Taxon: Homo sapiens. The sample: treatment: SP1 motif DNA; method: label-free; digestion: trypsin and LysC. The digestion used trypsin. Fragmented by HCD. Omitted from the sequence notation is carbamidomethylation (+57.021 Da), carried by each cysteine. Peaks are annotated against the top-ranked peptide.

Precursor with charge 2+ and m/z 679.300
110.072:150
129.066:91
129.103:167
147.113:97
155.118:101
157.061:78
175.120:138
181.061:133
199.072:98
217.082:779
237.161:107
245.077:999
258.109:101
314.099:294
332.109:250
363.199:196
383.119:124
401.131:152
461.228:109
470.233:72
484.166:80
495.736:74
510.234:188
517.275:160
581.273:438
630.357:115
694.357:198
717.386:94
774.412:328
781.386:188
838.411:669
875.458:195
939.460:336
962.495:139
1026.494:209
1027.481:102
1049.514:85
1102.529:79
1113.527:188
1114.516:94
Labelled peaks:
* 175.12 = y1
* 217.08 = a2
* 245.08 = b2
* 314.10 = b3-H2O
* 332.11 = b3
* 363.20 = y3
* 401.13 = b4-H2O
* 461.23 = y9-H2O^2
* 470.23 = y9^2
* 510.23 = y4
* 517.28 = y5-CH4SO
* 581.27 = y5
* 630.36 = y6-CH4SO
* 694.36 = y6
* 717.39 = y7-CH4SO
* 774.41 = y8-CH4SO
* 781.39 = y7
* 838.41 = y8
* 875.46 = y9-CH4SO
* 939.46 = y9
* 962.50 = y10-CH4SO
* 1026.49 = y10
* 1113.53 = y11
What it could be:
1. DESSTGSLAM[+15.9949]STR	confident
Explained intensity: 79%
Cleavages seen: 10 of 12
Taxon: Homo sapiens
Measured neutral mass: 1356.585 Da
Order not shown by the fragments: D1-E2, S11-T12